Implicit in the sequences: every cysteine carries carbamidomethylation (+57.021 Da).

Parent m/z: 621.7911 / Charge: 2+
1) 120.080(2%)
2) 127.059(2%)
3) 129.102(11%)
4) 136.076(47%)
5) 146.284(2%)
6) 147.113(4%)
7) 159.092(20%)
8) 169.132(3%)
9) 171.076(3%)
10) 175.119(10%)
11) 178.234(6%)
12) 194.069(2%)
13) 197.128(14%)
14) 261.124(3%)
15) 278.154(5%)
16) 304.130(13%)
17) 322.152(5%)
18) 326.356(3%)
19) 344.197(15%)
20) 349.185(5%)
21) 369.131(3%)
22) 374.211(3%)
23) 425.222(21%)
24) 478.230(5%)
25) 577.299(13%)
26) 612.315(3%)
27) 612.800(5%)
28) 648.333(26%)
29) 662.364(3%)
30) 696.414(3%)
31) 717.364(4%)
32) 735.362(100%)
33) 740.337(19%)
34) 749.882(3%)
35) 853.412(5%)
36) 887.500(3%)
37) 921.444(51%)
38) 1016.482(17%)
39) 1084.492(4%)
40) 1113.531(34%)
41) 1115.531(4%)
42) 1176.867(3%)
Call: GTYWSAVESSR
Match probability: 99%
Alternatives: none close
PTMs: none | Formula: C54H79N15O19 | Calculated monoisotopic mass: 1241.5677 Da | Explained intensity: 59% | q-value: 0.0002 | Protein: Retinal-specific ATP-binding cassette transporter-like isoform X1 (LOC113505221, A0A7E5WS46) | Species: Trichoplusia ni | Precursor neutral mass: 1241.568 Da | Residues the ladder does not order: G1-T2
Assignments:
1) 120.080(2%) [n/a]
2) 127.059(2%) [n/a]
3) 129.102(11%) [n/a]
4) 136.076(47%) [Y immonium]
5) 146.284(2%) [n/a]
6) 147.113(4%) [n/a]
7) 159.092(20%) [W immonium]
8) 169.132(3%) [n/a]
9) 171.076(3%) [n/a]
10) 175.119(10%) [y1]
11) 178.234(6%) [n/a]
12) 194.069(2%) [n/a]
13) 197.128(14%) [n/a]
14) 261.124(3%) [n/a]
15) 278.154(5%) [n/a]
16) 304.130(13%) [b3-H2O]
17) 322.152(5%) [n/a]
18) 326.356(3%) [n/a]
19) 344.197(15%) [n/a]
20) 349.185(5%) [y3]
21) 369.131(3%) [n/a]
22) 374.211(3%) [n/a]
23) 425.222(21%) [n/a]
24) 478.230(5%) [y4]
25) 577.299(13%) [y5]
26) 612.315(3%) [n/a]
27) 612.800(5%) [n/a]
28) 648.333(26%) [y6]
29) 662.364(3%) [n/a]
30) 696.414(3%) [n/a]
31) 717.364(4%) [y7-H2O]
32) 735.362(100%) [y7]
33) 740.337(19%) [n/a]
34) 749.882(3%) [n/a]
35) 853.412(5%) [n/a]
36) 887.500(3%) [n/a]
37) 921.444(51%) [y8]
38) 1016.482(17%) [n/a]
39) 1084.492(4%) [y9]
40) 1113.531(34%) [n/a]
41) 1115.531(4%) [n/a]
42) 1176.867(3%) [n/a]

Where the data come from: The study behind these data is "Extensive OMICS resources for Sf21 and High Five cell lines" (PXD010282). Organisms in this study: Spodoptera frugiperda and Trichoplusia ni. Recorded for this sample: strain: High Five; material: cells; extract: tryptic peptides, high pH reversed-phase prefractionated; method: MaxQuant Andromeda peak list, HCD FTMS. For digestion, trypsin was used. Fragment peaks have been charge-reduced to 1+ wherever their charge could be determined.